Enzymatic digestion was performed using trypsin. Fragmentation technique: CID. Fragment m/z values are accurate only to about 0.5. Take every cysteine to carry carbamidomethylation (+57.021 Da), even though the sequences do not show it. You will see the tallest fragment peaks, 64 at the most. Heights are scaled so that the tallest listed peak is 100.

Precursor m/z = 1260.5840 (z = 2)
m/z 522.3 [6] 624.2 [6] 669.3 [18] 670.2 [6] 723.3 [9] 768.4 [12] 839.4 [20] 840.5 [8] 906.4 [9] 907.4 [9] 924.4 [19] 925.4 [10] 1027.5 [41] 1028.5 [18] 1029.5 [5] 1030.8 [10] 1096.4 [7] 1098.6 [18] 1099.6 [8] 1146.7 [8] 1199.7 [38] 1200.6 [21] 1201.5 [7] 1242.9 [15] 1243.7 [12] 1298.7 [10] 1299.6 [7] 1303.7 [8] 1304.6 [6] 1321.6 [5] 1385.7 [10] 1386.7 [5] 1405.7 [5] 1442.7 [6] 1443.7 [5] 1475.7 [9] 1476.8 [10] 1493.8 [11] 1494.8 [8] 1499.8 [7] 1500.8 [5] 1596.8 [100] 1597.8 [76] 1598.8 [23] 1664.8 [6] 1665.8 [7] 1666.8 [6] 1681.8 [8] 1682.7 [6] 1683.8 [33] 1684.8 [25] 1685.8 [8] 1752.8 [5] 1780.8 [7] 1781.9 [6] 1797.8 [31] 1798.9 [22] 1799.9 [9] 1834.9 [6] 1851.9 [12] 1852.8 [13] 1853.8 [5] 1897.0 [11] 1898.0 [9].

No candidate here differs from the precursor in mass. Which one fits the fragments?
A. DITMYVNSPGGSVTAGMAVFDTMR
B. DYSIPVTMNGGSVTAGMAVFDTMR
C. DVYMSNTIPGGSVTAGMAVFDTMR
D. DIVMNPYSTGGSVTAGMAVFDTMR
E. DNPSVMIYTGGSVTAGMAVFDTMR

A, that is, DITMYVNSPGGSVTAGMAVFDTMR. Matches (b and y ions) = 26 for A, 17 for B, 19 for C, 19 for D and 16 for E.

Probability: 99%
Peak annotations: 522.3 -> y4 | 624.2 -> b5 | 669.3 -> y5 | 670.2 -> y5 isotope | 723.3 -> b6 | 768.4 -> y6 | 839.4 -> y7 | 840.5 -> y7 isotope | 906.4 -> b8-H2O | 907.4 -> b8-NH3 | 924.4 -> b8 | 925.4 -> b8 isotope | 1027.5 -> y9 | 1028.5 -> y9 isotope | 1030.8 -> y20++ | 1098.6 -> y10 | 1099.6 -> y10 isotope | 1146.7 -> y22++ | 1199.7 -> y11 | 1200.6 -> y11 isotope | 1298.7 -> y12 | 1299.6 -> y12 isotope | 1303.7 -> b13-H2O | 1321.6 -> b13 | 1385.7 -> y13 | 1386.7 -> y13 isotope | 1405.7 -> b14-NH3 | 1442.7 -> y14 | 1443.7 -> y14 isotope | 1475.7 -> b15-H2O | 1476.8 -> b15-NH3 | 1493.8 -> b15 | 1494.8 -> b15 isotope | 1499.8 -> y15 | 1500.8 -> y15 isotope | 1596.8 -> y16 | 1597.8 -> y16 isotope | 1664.8 -> b17-NH3 | 1665.8 -> y17-H2O | 1681.8 -> b17 | 1682.7 -> b17 isotope | 1683.8 -> y17 | 1684.8 -> y17 isotope | 1752.8 -> b18 | 1780.8 -> y18-NH3 | 1781.9 -> y18-NH3 isotope | 1797.8 -> y18 | 1798.9 -> y18 isotope | 1834.9 -> b19-NH3 | 1851.9 -> b19 | 1852.8 -> b19 isotope | 1897.0 -> y19 | 1898.0 -> y19 isotope